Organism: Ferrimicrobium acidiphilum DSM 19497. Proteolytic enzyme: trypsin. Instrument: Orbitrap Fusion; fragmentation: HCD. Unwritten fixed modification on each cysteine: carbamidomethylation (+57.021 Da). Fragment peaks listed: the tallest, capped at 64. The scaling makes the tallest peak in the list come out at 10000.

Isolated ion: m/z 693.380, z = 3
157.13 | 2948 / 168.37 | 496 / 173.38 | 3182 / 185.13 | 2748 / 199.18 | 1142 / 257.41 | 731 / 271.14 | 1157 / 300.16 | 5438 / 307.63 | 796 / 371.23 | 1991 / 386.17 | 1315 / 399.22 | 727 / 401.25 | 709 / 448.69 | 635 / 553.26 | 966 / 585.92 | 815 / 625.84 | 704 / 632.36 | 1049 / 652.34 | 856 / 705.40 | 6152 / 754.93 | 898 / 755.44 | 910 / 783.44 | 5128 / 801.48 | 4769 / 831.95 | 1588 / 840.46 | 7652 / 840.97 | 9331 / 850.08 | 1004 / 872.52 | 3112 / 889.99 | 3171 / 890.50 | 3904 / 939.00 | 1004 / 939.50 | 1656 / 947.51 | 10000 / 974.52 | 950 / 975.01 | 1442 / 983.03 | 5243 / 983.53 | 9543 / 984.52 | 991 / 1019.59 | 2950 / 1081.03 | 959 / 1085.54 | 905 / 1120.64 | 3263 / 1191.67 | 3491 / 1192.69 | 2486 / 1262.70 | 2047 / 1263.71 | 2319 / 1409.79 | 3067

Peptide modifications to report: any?
No modifications to list.

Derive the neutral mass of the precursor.
It is 2077.118 Da, since (m/z − 1.00728) × 3 gives that value.

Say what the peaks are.
801.48	y8
401.25	y8++
872.52	y9 +A
1019.59	y10 +F
1120.64	y11 +T
1191.67	y12 +A
1409.79	y14 +FA
705.40	y14++
754.93	y15++ +V
783.44	y16++ +G
840.46	y17++ +N
889.99	y18++ +V
947.51	y19++ +D
983.03	y20++ +A
185.13	b2 +IA
300.16	b3 +D
399.22	b4 +V
831.95	y17-NH3++
939.00	y19-NH3++
974.52	y20-NH3++
553.26	b6-NH3
157.13	a2
371.23	a4
271.14	internal-VNG
386.17	internal-DVNG
755.44	y15++ M+1
840.97	y17++ M+1
890.50	y18++ M+1
939.50	y19-NH3++ M+1
983.53	y20++ M+1

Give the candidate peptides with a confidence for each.
IADVNGVFAATFAPVKGSSVK
Conf.: very strong, 99%
Could also be: nothing close

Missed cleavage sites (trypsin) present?
Cleavage was missed after K16, for a total of 1.

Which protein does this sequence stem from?
Transposase DDE domain-containing protein (FEAC_29680, A0A0D8FSU1), residues 381 to 401; the same sequence is also encoded elsewhere (other genes: 1).

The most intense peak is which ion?
At m/z 947.51: y19++, corresponding to the last 19 residues (DVNGVFAATFAPVKGSSVK), charge 2+.